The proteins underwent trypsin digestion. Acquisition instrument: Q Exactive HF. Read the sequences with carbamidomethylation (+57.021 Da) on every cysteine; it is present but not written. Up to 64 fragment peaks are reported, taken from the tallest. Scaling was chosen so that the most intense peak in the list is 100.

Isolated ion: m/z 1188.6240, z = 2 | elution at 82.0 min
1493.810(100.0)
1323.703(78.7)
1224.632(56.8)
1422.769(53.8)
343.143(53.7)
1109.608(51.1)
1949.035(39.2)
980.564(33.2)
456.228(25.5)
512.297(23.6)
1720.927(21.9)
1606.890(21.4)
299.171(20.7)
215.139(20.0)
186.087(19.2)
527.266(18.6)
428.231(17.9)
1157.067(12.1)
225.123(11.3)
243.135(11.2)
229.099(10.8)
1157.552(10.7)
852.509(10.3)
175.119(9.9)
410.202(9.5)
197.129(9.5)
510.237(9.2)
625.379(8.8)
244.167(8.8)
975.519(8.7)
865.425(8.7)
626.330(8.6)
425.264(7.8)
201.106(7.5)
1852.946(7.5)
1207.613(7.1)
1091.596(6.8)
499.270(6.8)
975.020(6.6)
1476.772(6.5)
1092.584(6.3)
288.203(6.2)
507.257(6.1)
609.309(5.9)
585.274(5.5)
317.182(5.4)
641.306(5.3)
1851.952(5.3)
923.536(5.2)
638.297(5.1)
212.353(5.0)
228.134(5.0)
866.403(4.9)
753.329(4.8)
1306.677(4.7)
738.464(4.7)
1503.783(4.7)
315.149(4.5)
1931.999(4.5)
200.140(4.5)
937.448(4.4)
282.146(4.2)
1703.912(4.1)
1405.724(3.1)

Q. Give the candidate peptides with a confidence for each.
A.
#1 EIGQPMNIAVVDEGANLISHIR (confidence 0.99)

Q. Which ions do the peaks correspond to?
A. y1 +R 175.119, y2 +I 288.203, y3 +H 425.264, y4 +S 512.297, y5 +I 625.379, y6 +L 738.464, y7 +N 852.509, y8 +A 923.536, y9 +G 980.564, y10 +E 1109.608, y11 +D 1224.632, y12 +V 1323.703, y13 +V 1422.769, y14 +A 1493.810, y15 +I 1606.890, y16 +N 1720.927, y18 +PM 1949.035, y18++ 975.020, b2 +EI 243.135, y10-H2O 1091.596, y10-NH3 1092.584, y11-NH3 1207.613, y12-NH3 1306.677, y14-NH3 1476.772, y16-NH3 1703.912, y18-NH3 1931.999, b2-H2O 225.123, b3-H2O 282.146, b4-H2O 410.202, b5-H2O 507.257, b6-H2O 638.297, b7-NH3 753.329, b8-H2O 865.425, b8-NH3 866.403, b9-NH3 937.448, a2 215.139, internal GQ 186.087, internal NI-CO 200.140, internal PM-CO 201.106, internal NI 228.134, internal PM 229.099, internal IGQ 299.171, internal PMN 343.143, internal PMNI 456.228, internal PMNIA 527.266, internal PMNIAV 626.330, y18++ isotope 975.519

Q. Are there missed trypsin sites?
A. Zero missed sites.